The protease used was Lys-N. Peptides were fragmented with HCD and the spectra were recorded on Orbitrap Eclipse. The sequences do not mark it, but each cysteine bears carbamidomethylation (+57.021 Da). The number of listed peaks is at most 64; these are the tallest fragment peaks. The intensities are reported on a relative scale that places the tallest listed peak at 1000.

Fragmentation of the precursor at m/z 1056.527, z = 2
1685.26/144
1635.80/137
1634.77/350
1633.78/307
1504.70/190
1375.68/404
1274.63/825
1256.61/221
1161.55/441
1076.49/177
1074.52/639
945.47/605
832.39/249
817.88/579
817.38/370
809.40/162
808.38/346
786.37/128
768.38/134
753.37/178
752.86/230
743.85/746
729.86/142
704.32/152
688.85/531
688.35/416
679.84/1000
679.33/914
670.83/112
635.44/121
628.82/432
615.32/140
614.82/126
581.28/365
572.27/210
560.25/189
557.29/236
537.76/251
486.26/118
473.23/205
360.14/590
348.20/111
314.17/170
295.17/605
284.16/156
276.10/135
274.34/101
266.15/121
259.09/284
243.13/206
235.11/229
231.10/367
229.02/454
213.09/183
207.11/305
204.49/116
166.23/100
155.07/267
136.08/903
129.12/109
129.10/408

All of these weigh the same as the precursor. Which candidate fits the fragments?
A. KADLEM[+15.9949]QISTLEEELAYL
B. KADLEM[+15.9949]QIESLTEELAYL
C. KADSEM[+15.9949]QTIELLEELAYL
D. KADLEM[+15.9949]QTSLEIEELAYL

Result: B, KADLEM[+15.9949]QIESLTEELAYL.

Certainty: 99%
Labelled peaks:
136.08 → imm Y
207.11 → int AY-CO
213.09 → int TE-H2O
231.10 → int TE
235.11 → int AY
243.13 → int LE
259.09 → int EE
276.10 → int M[+15.9949]Q
295.17 → y2
314.17 → int ELA
360.14 → int TEE
537.76 → b9^2
557.29 → b5
572.27 → b10-H2O^2
581.28 → b10^2
628.82 → b11-H2O^2
679.33 → b12-H2O^2
679.84 → b12-NH3^2
688.35 → b12^2
688.85 → b12^2 isotope
704.32 → b6
743.85 → b13-H2O^2
752.86 → b13^2
808.38 → b14-H2O^2
817.38 → b14^2
817.88 → b14^2 isotope
832.39 → b7
945.47 → b8
1074.52 → b9
1161.55 → b10
1256.61 → b11-H2O
1274.63 → b11
1375.68 → b12
1504.70 → b13
1633.78 → b14
1634.77 → b14 isotope